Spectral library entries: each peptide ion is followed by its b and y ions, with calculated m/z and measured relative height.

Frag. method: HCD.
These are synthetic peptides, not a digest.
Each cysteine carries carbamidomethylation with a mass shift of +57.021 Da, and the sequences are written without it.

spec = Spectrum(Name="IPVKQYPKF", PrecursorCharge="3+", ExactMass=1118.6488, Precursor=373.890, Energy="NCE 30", ions=[(166.086, 100, "y1"), (211.144, 17, "b2"), (294.181, 45, "y2"), (391.234, 57, "y3"), (405.729, 24, "y6²⁺"), (455.263, 29, "y7²⁺"), (503.790, 70, "y8²⁺"), (554.297, 21, "y4"), (682.356, 16, "y5"), (810.451, 49, "y6"), (909.519, 21, "y7")])

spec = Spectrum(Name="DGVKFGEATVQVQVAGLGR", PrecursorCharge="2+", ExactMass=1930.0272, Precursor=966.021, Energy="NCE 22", ions=[(175.119, 4, "y1"), (232.140, 12, "y2"), (272.124, 7, "b3"), (345.224, 3, "y3"), (400.219, 9, "b4"), (402.246, 12, "y4"), (473.283, 16, "y5"), (547.287, 25, "b5"), (572.352, 9, "y6"), (604.309, 5, "b6"), (700.410, 19, "y7"), (733.352, 18, "b7"), (799.478, 13, "y8"), (804.389, 15, "b8"), (830.462, 42, "y16²⁺"), (879.997, 5, "y17²⁺"), (905.436, 8, "b9"), (908.507, 100, "y18²⁺"), (927.537, 29, "y9"), (1004.505, 16, "b10"), (1026.605, 20, "y10"), (1127.653, 27, "y11"), (1132.563, 6, "b11"), (1198.690, 30, "y12"), (1231.632, 10, "b12"), (1327.733, 7, "y13"), (1359.690, 4, "b13"), (1384.754, 48, "y14"), (1458.759, 9, "b14"), (1529.796, 5, "b15"), (1531.823, 40, "y15"), (1756.923, 4, "b18")])

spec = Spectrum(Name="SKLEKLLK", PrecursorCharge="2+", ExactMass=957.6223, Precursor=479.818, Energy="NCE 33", ions=[(147.113, 51, "y1"), (216.134, 42, "b2"), (260.197, 20, "y2"), (329.218, 13, "b3"), (350.224, 2, "b6²⁺"), (373.281, 17, "y3"), (406.766, 2, "b7²⁺"), (436.302, 16, "y7²⁺"), (458.261, 7, "b4"), (501.376, 17, "y4"), (586.356, 6, "b5"), (630.419, 32, "y5"), (699.440, 14, "b6"), (743.503, 100, "y6"), (812.524, 11, "b7")])

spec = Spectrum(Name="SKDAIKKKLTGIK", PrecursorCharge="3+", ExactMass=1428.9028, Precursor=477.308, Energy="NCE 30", ions=[(147.113, 100, "y1"), (216.134, 24, "b2"), (317.218, 12, "y3"), (330.226, 12, "y6²⁺"), (331.161, 8, "b3"), (386.240, 21, "b7²⁺"), (394.274, 26, "y7²⁺"), (402.198, 61, "b4"), (418.266, 25, "y4"), (450.287, 26, "b8²⁺"), (458.321, 18, "y8²⁺"), (506.829, 15, "b9²⁺"), (514.863, 83, "y9²⁺"), (515.282, 24, "b5"), (531.350, 37, "y5"), (557.353, 16, "b10²⁺"), (585.864, 13, "b11²⁺"), (642.406, 90, "b12²⁺"), (659.445, 53, "y6"), (787.540, 33, "y7")])

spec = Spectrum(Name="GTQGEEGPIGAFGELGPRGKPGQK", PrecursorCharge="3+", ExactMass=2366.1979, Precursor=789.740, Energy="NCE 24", ions=[(159.076, 4, "b2"), (287.135, 6, "b3"), (344.156, 9, "b4"), (429.246, 9, "y4"), (462.772, 1, "y9²⁺"), (473.199, 10, "b5"), (519.314, 3, "y10²⁺"), (602.242, 10, "b6"), (612.346, 7, "y12²⁺"), (659.263, 6, "b7"), (685.881, 13, "y13²⁺"), (721.399, 9, "y14²⁺"), (749.910, 53, "y15²⁺"), (806.452, 4, "y16²⁺"), (854.978, 62, "y17²⁺"), (869.400, 4, "b9"), (883.489, 100, "y18²⁺"), (924.537, 1, "y9"), (948.010, 60, "y19²⁺"), (1012.532, 16, "y20²⁺"), (1041.042, 56, "y21²⁺"), (1105.072, 3, "y22²⁺")])

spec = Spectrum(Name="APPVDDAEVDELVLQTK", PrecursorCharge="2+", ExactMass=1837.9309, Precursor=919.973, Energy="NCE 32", ions=[(147.113, 8, "y1"), (169.097, 97, "b2"), (248.160, 33, "y2"), (266.150, 34, "b3"), (365.218, 13, "b4"), (376.219, 25, "y3"), (480.245, 7, "b5"), (489.303, 55, "y4"), (588.372, 24, "y5"), (595.272, 13, "b6"), (666.309, 5, "b7"), (701.456, 13, "y6"), (795.352, 8, "b8"), (830.498, 18, "y7"), (835.928, 10, "y15²⁺"), (884.454, 100, "y16²⁺"), (894.420, 6, "b9"), (945.525, 20, "y8"), (1009.447, 2, "b10"), (1044.594, 17, "y9"), (1138.490, 6, "b11"), (1173.636, 12, "y10"), (1244.673, 15, "y11"), (1251.574, 5, "b12"), (1350.642, 3, "b13"), (1359.700, 14, "y12"), (1474.727, 20, "y13"), (1573.796, 7, "y14"), (1670.848, 49, "y15")])

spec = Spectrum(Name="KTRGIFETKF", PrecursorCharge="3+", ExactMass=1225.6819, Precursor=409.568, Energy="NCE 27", ions=[(166.086, 100, "y1"), (230.150, 27, "b2"), (278.682, 3, "b5²⁺"), (294.181, 17, "y2"), (336.174, 6, "y5²⁺"), (352.216, 5, "b6²⁺"), (395.229, 17, "y3"), (416.737, 13, "b7²⁺"), (467.261, 17, "b8²⁺"), (499.277, 4, "y8²⁺"), (524.271, 12, "y4"), (531.309, 22, "b9²⁺"), (549.801, 68, "y9²⁺"), (556.357, 5, "b5"), (671.340, 13, "y5"), (703.425, 4, "b6"), (832.468, 18, "b7"), (933.515, 14, "b8")])

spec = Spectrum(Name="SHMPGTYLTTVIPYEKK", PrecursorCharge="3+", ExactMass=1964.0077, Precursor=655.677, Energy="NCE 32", ions=[(147.113, 8, "y1"), (225.098, 39, "b2"), (275.208, 12, "y2"), (284.160, 5, "y4²⁺"), (332.687, 5, "y5²⁺"), (356.139, 38, "b3"), (387.666, 7, "b7²⁺"), (389.229, 2, "y6²⁺"), (404.250, 5, "y3"), (444.208, 11, "b8²⁺"), (489.287, 2, "y8²⁺"), (494.731, 4, "b9²⁺"), (539.811, 4, "y9²⁺"), (567.314, 5, "y4"), (611.261, 12, "b6"), (651.332, 1, "b12²⁺"), (664.366, 100, "y5"), (774.324, 39, "b7"), (777.451, 34, "y6"), (781.390, 1, "b14²⁺"), (805.445, 14, "y14²⁺"), (870.966, 9, "y15²⁺"), (876.519, 18, "y7"), (887.408, 13, "b8"), (977.567, 22, "y8"), (1078.614, 24, "y9"), (1089.503, 5, "b10"), (1188.572, 4, "b11"), (1191.698, 4, "y10")])

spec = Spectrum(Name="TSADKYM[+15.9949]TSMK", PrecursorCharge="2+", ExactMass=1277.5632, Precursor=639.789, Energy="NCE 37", ions=[(147.113, 100, "y1"), (189.087, 90, "b2"), (278.153, 40, "y2"), (365.185, 29, "y3"), (375.151, 30, "b4"), (452.717, 17, "y7²⁺"), (466.233, 41, "y4"), (503.246, 6, "b5"), (510.230, 17, "y8²⁺"), (545.749, 8, "y9²⁺"), (589.265, 20, "y10²⁺"), (613.268, 33, "y5"), (666.309, 22, "b6"), (776.332, 59, "y6"), (904.427, 18, "y7"), (1019.454, 22, "y8"), (1090.491, 27, "y9")])

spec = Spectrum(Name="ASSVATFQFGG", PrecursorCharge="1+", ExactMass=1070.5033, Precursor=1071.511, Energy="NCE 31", ions=[(133.061, 66, "y2"), (246.108, 28, "b3"), (280.129, 71, "y3"), (345.177, 100, "b4"), (408.188, 71, "y4"), (416.214, 80, "b5"), (517.262, 65, "b6"), (555.256, 34, "y5"), (664.330, 38, "b7"), (792.389, 38, "b8"), (939.457, 31, "b9")])

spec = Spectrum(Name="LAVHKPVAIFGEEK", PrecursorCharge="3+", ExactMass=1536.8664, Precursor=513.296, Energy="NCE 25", ions=[(147.113, 9, "y1"), (185.128, 50, "b2"), (275.179, 1, "b5²⁺"), (276.155, 28, "y2"), (284.197, 6, "b3"), (305.148, 12, "y5²⁺"), (323.705, 2, "b6²⁺"), (361.690, 12, "y6²⁺"), (373.240, 30, "b7²⁺"), (397.208, 2, "y7²⁺"), (405.198, 1, "y3"), (408.758, 41, "b8²⁺"), (421.256, 10, "b4"), (462.219, 42, "y4"), (465.300, 47, "b9²⁺"), (495.269, 10, "y9²⁺"), (538.834, 13, "b10²⁺"), (549.351, 12, "b5"), (559.316, 17, "y10²⁺"), (567.345, 3, "b11²⁺"), (609.288, 100, "y5"), (627.846, 58, "y11²⁺"), (631.866, 20, "b12²⁺"), (646.404, 3, "b6"), (677.380, 70, "y12²⁺"), (696.388, 5, "b13²⁺"), (712.898, 44, "y13²⁺"), (722.372, 31, "y6"), (745.472, 12, "b7"), (793.409, 29, "y7"), (816.509, 19, "b8"), (892.477, 2, "y8"), (929.593, 6, "b9"), (989.530, 30, "y9"), (1117.625, 6, "y10")])